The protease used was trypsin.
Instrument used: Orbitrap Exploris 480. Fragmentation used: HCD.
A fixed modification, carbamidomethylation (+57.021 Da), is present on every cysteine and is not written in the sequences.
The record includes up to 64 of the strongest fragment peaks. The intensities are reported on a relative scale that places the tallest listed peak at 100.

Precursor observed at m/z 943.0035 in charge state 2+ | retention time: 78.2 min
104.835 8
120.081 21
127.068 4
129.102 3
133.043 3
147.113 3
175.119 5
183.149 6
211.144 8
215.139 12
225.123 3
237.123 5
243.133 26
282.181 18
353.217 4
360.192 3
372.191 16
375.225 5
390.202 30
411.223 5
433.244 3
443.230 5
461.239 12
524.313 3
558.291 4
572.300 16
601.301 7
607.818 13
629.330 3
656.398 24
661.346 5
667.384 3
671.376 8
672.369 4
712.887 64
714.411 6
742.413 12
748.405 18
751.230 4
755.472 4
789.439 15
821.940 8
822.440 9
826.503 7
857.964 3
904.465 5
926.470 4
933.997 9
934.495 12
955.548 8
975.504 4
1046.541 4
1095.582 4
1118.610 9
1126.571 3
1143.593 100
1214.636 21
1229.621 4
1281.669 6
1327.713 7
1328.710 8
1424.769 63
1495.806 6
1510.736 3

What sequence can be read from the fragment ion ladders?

Precursor: m/z 943.0035; charge: 2+; neutral mass: 1883.992 Da.

y ions: C-terminus first, starting mass water plus a proton (19.018):
y1 175.119: +156.101 = R
y? 661.346: +486.227 = a gap, left open
y? 789.439: +128.093 = K
y? 904.465: +115.026 = D
y? 975.504: +71.039 = A
y? 1046.541: +71.037 = A
y? 1143.593: +97.052 = P
y? 1214.636: +71.043 = A
y? 1327.713: +113.077 = L/I
y? 1424.769: +97.056 = P
y? 1495.806: +71.037 = A
What is left from the last y ion to MH+: 389.19 = a gap, left open

The b ladder begins at 1.007 (a proton) and is read from the N-terminus:
b2 243.133: +242.126 = a mass that would fit E + L/I, or K + N
b3 390.202: +147.069 = F
b4 461.239: +71.037 = A
b5 558.291: +97.052 = P
b6 671.376: +113.085 = L/I
b7 742.413: +71.037 = A

The steps fix [242.126 Da]FAPLAPAADK[486.227 Da]R, where a mass stands for residues that they leave open. Any L could be I.

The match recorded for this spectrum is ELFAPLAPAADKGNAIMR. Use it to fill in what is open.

Gap 242.126 -> EL (242.127)
Gap 486.227 -> GNAIM (486.226)
Its calculated mass is 1883.993 Da, and the precursor gives 1883.992.

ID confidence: 99%
Ions assigned: 120.08 imm(F), 175.12 y1, 183.15 PL-CO internal, 211.14 PL internal, 215.14 a2, 225.12 b2-H2O, 243.13 b2, 282.18 APL internal, 353.22 APLA internal, 372.19 b3-H2O, 390.20 b3, 433.24 a4, 443.23 b4-H2O, 461.24 b4, 558.29 b5, 572.30 y11^2, 607.82 y12^2, 661.35 y6, 671.38 b6, 712.89 y14^2, 742.41 b7, 748.41 y15^2, 789.44 y7, 821.94 y16^2, 822.44 y16^2+i, 904.47 y8, 934.00 precursor-H2O^2, 934.50 precursor-NH3^2, 975.50 y9, 1046.54 y10, 1126.57 y11-NH3, 1143.59 y11, 1214.64 y12, 1327.71 y13, 1328.71 y13+i, 1424.77 y14, 1495.81 y15